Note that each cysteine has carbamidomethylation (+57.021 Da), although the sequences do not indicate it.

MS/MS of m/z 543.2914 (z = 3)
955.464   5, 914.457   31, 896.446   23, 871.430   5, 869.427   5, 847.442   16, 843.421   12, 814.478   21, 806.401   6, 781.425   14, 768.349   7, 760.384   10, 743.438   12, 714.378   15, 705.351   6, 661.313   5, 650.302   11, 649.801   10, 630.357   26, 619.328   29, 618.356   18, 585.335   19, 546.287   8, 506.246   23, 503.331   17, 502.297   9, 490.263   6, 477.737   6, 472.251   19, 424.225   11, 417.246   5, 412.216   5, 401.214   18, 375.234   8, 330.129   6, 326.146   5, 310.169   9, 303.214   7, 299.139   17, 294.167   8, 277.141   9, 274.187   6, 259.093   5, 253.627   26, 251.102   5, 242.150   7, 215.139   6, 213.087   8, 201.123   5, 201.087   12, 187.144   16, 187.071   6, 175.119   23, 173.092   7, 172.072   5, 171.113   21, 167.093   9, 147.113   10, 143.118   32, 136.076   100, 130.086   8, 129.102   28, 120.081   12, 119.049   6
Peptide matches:
1. HRPDLIDYDSLRK: 99%
Modified residues: none
Precursor mass error: +2.8 ppm
Matched intensity: 43%
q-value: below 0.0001
Neutral mass: 1626.852 Da
Marked peaks: 129.102 [y1-H2O], 130.086 [y1-NH3], 136.076 [imm(Y)], 147.113 [y1], 253.627 [b4++], 277.141 [b2-NH3], 294.167 [b2], 303.214 [y2], 310.169 [b5++], 424.225 [b7++], 472.251 [int. DSLR], 503.331 [y4], 506.246 [b4], 618.356 [y5], 619.328 [b5], 781.425 [y6], 847.442 [b7], 896.446 [y7]
Further peaks fit a co-eluting peptide: NGTAIQVEVR (2+, m/z 543.80): 172.072 [b2], 175.119 [y1], 274.187 [y2], 502.297 [y4], 630.357 [y5], 743.438 [y6], 814.478 [y7]

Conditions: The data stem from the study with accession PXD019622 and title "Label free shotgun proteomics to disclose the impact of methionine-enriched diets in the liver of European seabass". Organism of origin: Dicentrarchus labrax. Sample conditions: material: liver; time: 85 days of feeding. The sample was digested using trypsin. The peptides were measured on Q Exactive.